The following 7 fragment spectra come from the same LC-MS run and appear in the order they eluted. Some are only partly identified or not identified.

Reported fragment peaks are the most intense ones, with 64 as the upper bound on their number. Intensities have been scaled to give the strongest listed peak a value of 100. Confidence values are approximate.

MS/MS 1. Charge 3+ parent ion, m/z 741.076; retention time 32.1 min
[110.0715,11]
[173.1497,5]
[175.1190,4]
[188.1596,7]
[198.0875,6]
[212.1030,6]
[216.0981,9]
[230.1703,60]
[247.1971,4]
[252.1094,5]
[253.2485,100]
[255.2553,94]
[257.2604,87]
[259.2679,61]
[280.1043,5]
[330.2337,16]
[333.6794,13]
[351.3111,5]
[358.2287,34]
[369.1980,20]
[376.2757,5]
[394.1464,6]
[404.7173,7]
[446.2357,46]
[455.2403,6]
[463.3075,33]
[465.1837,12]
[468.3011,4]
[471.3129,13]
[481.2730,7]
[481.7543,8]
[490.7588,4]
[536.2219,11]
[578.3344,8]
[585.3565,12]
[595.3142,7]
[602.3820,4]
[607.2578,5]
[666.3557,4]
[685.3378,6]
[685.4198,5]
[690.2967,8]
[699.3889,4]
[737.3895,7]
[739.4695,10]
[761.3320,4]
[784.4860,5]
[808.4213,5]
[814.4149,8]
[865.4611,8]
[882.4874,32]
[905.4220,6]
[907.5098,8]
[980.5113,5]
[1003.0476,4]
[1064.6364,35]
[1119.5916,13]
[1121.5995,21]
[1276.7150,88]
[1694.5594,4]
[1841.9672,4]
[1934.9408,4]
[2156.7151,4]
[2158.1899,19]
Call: unidentified
Precursor neutral mass: 2220.206 Da

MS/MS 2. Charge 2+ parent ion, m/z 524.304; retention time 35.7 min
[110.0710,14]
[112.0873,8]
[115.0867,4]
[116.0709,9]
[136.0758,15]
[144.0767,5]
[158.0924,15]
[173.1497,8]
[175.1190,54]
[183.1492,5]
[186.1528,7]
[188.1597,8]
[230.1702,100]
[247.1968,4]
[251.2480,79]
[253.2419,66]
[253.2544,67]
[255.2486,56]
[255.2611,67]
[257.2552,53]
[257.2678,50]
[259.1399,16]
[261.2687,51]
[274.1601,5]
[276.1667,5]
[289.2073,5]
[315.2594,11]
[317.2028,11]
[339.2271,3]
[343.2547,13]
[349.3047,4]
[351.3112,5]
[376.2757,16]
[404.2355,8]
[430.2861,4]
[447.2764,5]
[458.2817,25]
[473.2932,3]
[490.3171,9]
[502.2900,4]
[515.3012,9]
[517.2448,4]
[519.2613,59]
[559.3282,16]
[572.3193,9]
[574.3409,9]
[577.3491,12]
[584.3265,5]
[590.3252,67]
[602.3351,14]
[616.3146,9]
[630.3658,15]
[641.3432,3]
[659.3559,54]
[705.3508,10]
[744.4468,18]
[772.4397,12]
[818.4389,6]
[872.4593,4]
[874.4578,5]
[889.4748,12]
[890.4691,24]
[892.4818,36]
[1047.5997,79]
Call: [TMT6plex]-LDGSGLTR (high)
Backbone bonds with an ion: 7 of 7
Protein's organism: Pisum sativum
Precursor neutral mass: 1046.593 Da
Assignments:
- 112.0873: R-NH3 immonium
- 158.0924: y1-NH3
- 175.1190: y1
- 230.1702: tag ion
- 259.1399: y2-NH3
- 276.1667: y2
- 315.2594: a1
- 343.2547: b1
- 430.2861: a2
- 458.2817: b2
- 515.3012: b3
- 572.3193: y6-H2O
- 574.3409: a4
- 584.3265: b4-H2O
- 590.3252: y6
- 602.3351: b4
- 641.3432: b5-H2O
- 659.3559: b5
- 705.3508: y7
- 744.4468: a6
- 772.4397: b6
- 1047.5997: prec

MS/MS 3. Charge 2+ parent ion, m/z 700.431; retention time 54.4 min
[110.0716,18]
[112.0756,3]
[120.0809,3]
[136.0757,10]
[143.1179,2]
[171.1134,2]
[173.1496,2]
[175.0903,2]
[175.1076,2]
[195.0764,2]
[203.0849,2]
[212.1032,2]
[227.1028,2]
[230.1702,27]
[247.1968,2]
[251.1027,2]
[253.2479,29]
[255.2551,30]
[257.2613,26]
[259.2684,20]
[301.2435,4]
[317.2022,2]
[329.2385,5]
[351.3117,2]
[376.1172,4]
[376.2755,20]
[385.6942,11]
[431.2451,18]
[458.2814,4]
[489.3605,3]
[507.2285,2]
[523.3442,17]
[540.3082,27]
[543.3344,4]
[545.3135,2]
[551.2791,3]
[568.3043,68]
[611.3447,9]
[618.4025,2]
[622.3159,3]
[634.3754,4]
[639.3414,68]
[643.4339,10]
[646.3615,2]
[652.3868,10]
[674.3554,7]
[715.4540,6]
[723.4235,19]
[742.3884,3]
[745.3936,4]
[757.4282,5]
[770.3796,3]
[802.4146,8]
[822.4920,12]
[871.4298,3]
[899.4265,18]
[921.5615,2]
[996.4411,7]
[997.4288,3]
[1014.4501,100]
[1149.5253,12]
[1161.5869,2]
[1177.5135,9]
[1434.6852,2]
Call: [TMT6plex]-VVDVDPGLK[TMT6plex] (low)
Precursor neutral mass: 1398.847 Da
Assignments:
- 230.1702: tag ion
- 301.2435: a1
- 329.2385: b1
- 376.2755: y1
- 489.3605: y2
- 543.3344: b3
- 643.4339: y4
- 757.4282: b5
Likely co-fragmented peptide: [TMT6plex]-SNHAMEDYVVAEFK[TMT6plex] (3+), giving b2 431.2451, y2 523.3442, b3 568.3043, b4 639.3414, y3 652.3868, y4 723.4235, b5 770.3796, y5 822.4920, b6 899.4265, y6 921.5615, b7 1014.4501, b8 1177.5135

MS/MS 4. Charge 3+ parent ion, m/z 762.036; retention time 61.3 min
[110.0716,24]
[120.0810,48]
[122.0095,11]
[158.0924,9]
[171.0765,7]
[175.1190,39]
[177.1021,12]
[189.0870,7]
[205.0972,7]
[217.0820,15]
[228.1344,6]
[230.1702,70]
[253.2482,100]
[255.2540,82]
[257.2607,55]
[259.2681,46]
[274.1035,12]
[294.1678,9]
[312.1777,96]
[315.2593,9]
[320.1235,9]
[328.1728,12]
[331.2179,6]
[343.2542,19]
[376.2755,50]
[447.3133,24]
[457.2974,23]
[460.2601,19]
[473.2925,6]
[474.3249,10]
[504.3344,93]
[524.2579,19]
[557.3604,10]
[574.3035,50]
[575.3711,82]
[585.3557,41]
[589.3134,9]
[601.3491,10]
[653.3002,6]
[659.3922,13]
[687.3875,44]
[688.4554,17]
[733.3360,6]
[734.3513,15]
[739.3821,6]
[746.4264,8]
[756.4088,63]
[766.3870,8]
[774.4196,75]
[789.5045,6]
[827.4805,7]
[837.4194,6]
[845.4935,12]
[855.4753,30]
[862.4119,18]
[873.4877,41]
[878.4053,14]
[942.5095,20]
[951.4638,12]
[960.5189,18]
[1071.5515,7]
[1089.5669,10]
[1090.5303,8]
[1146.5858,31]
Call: no reliable match
Precursor neutral mass: 2283.086 Da
Several fragments fit a peptide of similar m/z: [TMT6plex]-TENLSVSEGFDSTLAGAK[TMT6plex] (3+), giving y1 376.2755, y2 447.3133, b2 460.2601, y3 504.3344, b3 574.3035, y4 575.3711, b4 687.3875, y5 688.4554, b5 774.4196, y6 789.5045, b6 873.4877, b7 960.5189, b8 1089.5669, b9 1146.5858

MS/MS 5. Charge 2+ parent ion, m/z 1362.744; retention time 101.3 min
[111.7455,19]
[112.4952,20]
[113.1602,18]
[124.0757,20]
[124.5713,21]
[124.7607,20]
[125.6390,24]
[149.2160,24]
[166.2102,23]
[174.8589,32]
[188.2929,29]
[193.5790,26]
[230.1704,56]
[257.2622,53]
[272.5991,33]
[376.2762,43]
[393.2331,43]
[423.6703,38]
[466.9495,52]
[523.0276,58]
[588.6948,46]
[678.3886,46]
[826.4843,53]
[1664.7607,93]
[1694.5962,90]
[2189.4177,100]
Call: no confident match
Precursor neutral mass: 2723.473 Da

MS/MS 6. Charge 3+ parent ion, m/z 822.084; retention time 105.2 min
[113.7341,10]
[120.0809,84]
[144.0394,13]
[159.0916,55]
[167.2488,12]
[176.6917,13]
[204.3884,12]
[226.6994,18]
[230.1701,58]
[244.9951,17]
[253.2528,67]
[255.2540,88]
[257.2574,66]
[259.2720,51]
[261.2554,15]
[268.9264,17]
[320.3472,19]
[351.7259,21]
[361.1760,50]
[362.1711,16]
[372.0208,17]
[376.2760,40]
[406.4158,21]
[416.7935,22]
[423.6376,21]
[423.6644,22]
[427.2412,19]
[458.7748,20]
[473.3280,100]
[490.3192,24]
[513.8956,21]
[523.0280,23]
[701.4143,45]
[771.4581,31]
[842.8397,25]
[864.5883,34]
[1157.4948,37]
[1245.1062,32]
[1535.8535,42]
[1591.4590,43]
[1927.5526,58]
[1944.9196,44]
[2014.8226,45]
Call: unidentified
Precursor neutral mass: 2463.230 Da

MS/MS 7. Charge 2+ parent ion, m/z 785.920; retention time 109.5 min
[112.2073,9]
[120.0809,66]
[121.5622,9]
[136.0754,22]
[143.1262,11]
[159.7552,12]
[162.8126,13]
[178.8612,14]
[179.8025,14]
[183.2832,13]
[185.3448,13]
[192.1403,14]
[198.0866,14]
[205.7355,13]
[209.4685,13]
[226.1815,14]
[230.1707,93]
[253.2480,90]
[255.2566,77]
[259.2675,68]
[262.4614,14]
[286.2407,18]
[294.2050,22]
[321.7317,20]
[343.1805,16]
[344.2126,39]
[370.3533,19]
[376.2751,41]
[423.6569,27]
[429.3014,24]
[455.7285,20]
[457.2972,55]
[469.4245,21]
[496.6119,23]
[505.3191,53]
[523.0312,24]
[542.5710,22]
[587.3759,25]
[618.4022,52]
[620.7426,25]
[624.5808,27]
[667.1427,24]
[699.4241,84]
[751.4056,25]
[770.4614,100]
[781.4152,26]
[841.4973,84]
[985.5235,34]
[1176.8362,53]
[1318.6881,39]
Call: no reliable match
Precursor neutral mass: 1569.825 Da

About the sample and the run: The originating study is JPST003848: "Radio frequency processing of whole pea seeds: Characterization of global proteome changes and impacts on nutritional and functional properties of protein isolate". Source organism: Lathyrus oleraceus subsp. oleraceus. Experimental condition: material: seed protein isolate. enzyme=trypsin. Analysis was carried out on Q Exactive.